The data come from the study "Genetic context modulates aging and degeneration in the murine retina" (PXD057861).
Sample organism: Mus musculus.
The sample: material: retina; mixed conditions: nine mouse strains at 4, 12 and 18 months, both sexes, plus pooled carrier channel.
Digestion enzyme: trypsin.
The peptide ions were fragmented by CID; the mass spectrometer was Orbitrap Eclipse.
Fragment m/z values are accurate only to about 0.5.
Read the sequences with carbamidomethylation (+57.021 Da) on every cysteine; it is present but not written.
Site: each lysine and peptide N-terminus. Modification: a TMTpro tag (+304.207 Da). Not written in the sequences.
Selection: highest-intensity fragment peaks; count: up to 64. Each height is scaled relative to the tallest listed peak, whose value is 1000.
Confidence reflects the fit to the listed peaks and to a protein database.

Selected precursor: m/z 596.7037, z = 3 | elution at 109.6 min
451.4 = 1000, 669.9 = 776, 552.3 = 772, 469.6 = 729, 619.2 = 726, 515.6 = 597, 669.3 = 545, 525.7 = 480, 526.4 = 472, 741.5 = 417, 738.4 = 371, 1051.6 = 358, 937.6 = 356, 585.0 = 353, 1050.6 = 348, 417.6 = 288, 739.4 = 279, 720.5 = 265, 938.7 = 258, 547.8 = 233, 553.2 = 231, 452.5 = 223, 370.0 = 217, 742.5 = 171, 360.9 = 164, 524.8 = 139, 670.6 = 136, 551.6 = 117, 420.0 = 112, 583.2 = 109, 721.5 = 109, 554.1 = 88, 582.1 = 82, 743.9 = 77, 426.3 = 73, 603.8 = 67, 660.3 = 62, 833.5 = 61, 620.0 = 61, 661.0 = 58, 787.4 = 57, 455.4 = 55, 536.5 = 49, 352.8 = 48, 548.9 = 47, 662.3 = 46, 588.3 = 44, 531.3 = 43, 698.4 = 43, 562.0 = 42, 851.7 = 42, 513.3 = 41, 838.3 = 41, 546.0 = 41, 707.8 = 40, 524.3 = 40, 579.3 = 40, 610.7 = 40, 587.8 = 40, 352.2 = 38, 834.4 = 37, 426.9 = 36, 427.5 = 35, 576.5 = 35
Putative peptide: PLPEPVLWTK
Est. probability: 0.99
PTMs: only the fixed ones
Elemental formula: C74[13C]14H140N14[15N]4O20
Monoisotopic mass: 1787.0842 Da
Error: +2.8 ppm
Cleavages seen: 6 of 9
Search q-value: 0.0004
Protein: Cell adhesion molecule 2 (Cadm2, Q8BLQ9)
Residues: 254-263
Species: Mus musculus
Explained peaks: 451.4 [y1], 552.3 [y2], 738.4 [y3], 370.0 [y3 2+], 851.7 [y4], 426.3 [y4 2+], 524.8 [y6 2+], 741.5 [b4], 420.0 [b5 2+], 937.6 [b6], 469.6 [b6 2+], 1050.6 [b7], 525.7 [b7 2+], 619.2 [b8 2+], 669.9 [b9 2+], 720.5 [y3-H2O], 452.5 [y1 isotope], 553.2 [y2 isotope], 721.5 [y3-H2O isotope], 742.5 [b4 isotope], 938.7 [b6 isotope]